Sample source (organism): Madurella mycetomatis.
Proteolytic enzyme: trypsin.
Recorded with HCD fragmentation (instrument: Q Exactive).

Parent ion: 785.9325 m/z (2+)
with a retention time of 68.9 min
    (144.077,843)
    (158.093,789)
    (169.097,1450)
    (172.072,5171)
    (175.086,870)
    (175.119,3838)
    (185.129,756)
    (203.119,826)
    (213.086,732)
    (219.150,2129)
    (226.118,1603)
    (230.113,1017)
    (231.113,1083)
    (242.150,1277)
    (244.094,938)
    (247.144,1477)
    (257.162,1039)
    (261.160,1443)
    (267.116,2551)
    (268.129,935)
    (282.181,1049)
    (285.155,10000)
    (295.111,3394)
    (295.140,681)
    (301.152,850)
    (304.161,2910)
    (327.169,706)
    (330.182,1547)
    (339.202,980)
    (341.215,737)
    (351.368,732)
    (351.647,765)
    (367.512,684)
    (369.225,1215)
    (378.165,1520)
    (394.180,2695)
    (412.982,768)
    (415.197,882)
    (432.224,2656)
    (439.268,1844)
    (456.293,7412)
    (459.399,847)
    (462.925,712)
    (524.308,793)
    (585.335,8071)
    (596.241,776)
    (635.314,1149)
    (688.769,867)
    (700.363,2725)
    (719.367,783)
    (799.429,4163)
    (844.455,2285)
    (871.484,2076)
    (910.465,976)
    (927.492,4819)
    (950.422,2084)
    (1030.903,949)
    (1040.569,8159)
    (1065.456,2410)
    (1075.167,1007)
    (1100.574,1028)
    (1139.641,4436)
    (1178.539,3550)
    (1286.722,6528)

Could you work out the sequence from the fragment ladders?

The 2+ precursor ion, m/z 785.9325, has neutral mass 1569.850 Da.

The y series goes from the C-terminus, and its starting value is water plus a proton (19.018):
y1 175.119: +156.101 = R
y 456.293: +281.174 = a gap (residues unknown)
y 585.335: +129.042 = E
y 700.363: +115.028 = D
y 799.429: +99.066 = V
y 927.492: +128.063 = Q
y 1040.569: +113.077 = L/I
y 1139.641: +99.072 = V
How far from the last y ion to MH+? 431.22 = a gap (residues unknown)

b ladder, read from the N-terminal end, beginning with a proton (1.007):
b2 172.072: +171.065 = maybe G + N; order not shown
b3 285.155: +113.083 = L/I
b4 432.224: +147.069 = F

These singly charged ions give only part of the sequence: [171.065]LFVLQVDE[281.174]R. Leu and Ile weigh the same, so both are written L.

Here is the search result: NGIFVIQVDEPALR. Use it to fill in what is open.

171.065 = NG (calculated 171.064)
281.174 = PAL (calculated 281.174)
The whole peptide comes to 1569.851 Da, against 1569.850 measured.

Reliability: 0.99
Assigned peaks: 285.155 -> b3; 1040.569 -> y9; 585.335 -> y5; 456.293 -> y4; 172.072 -> b2; 927.492 -> y8; 1139.641 -> y10; 799.429 -> y7; 175.119 -> y1; 700.363 -> y6; 432.224 -> b4; 219.150 -> FV-CO internal; 439.268 -> y4-NH3; 247.144 -> FV internal; 169.097 -> PA internal; 261.160 -> IF internal; 242.150 -> IQ internal; 282.181 -> PAL internal; 257.162 -> a3; 910.465 -> y8-NH3; 268.129 -> b3-NH3; 415.197 -> b4-NH3; 144.077 -> a2; 158.093 -> y1-NH3; 185.129 -> AL internal; 341.215 -> VIQ internal